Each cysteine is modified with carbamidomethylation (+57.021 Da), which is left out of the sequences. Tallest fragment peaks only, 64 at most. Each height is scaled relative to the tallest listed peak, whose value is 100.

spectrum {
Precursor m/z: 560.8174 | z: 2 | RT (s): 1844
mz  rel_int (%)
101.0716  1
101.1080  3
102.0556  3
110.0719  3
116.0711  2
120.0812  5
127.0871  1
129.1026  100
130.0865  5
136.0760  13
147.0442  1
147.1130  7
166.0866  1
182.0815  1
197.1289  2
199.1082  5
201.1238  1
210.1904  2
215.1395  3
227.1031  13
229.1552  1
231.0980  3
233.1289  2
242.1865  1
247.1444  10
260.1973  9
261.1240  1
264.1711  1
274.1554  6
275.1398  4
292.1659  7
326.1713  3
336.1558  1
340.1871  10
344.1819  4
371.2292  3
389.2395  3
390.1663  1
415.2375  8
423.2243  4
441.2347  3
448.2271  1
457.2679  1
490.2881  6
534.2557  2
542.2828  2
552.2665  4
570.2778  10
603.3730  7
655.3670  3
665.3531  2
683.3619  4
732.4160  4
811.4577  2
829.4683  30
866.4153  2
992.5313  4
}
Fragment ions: 147.1130: y1 +K; 260.1973: y2 +L; 389.2395: y3 +E; 490.2881: y4 +T; 603.3730: y5 +L; 732.4160: y6 +E; 829.4683: y7 +P; 415.2375: y7^2+; 992.5313: y8 +Y; 292.1659: b2 +KY; 129.1026: y1-H2O; 130.0865: y1-NH3; 242.1865: y2-H2O; 371.2292: y3-H2O; 811.4577: y7-H2O; 274.1554: b2-H2O; 275.1398: b2-NH3; 101.1080: a1; 264.1711: a2; 326.1713: internal ELT-H2O; 340.1871: internal PEL; 344.1819: internal ELT; 390.1663: internal YPE; 441.2347: internal PELT; 457.2679: internal LTEL; 570.2778: internal PELTE; 683.3619: internal PELTEL; 102.0556: E immonium; 136.0760: Y immonium
Match: KYPELTELK
Probability: 99%
PTMs: none
Formula: C52H85N11O16
Explained intensity: 77%
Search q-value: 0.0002
Observed mass: 1119.620 Da
Residues whose order the peaks leave open: none

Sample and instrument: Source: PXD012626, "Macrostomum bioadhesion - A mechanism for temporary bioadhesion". The sample under study is from Macrostomum lignano. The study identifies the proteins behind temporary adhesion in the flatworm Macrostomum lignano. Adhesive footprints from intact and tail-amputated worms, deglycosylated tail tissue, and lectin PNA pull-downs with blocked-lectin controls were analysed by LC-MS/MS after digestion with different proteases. Conditions of this sample: strain: DV1; material: tail tissue; extract: deglycosylated. Enzyme used for proteolysis: Lys-N. Spectra were recorded on Q Exactive using HCD fragmentation.